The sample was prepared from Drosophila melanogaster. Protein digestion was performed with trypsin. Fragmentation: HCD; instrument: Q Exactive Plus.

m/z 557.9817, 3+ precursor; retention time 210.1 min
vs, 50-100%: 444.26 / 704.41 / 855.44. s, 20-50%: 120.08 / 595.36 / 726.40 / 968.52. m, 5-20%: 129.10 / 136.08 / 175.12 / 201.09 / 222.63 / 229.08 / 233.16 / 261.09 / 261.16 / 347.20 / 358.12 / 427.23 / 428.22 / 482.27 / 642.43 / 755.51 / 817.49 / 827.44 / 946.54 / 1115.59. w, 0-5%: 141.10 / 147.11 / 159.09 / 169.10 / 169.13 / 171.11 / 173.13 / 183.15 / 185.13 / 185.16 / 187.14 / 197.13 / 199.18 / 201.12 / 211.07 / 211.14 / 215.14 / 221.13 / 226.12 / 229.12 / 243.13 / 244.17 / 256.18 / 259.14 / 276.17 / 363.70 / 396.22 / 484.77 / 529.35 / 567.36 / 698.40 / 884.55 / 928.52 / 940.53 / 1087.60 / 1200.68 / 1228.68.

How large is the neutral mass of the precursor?
1670.923 Da, the result of (m/z minus 1.00728) times 3.

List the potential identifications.
RVPELMEIFLPATR (99%)

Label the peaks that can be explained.
175.12 is y1, 276.17 is y2, 347.20 is y3, 444.26 is y4, 222.63 is y4^2, 704.41 is y6, 817.49 is y7, 946.54 is y8, 256.18 is b2, 482.27 is b4, 595.36 is b5, 726.40 is b6, 363.70 is b6^2, 855.44 is b7, 428.22 is b7^2, 968.52 is b8, 484.77 is b8^2, 1115.59 is b9, 1228.68 is b10, 259.14 is y2-17, 427.23 is y4-17, 928.52 is y8-18, 120.08 is b2-17^2, 567.36 is a5, 698.40 is a6, 827.44 is a7, 940.53 is a8, 1087.60 is a9, 1200.68 is a10, 141.10 is int. PA-28, 169.10 is int. PA, 169.13 is int. VP-28, 183.15 is int. LP-28, 197.13 is int. VP, 211.14 is int. LP, 215.14 is int. EL-28, 233.16 is int. IF-28, 243.13 is int. EL, 261.09 is int. ME, 261.16 is int. IF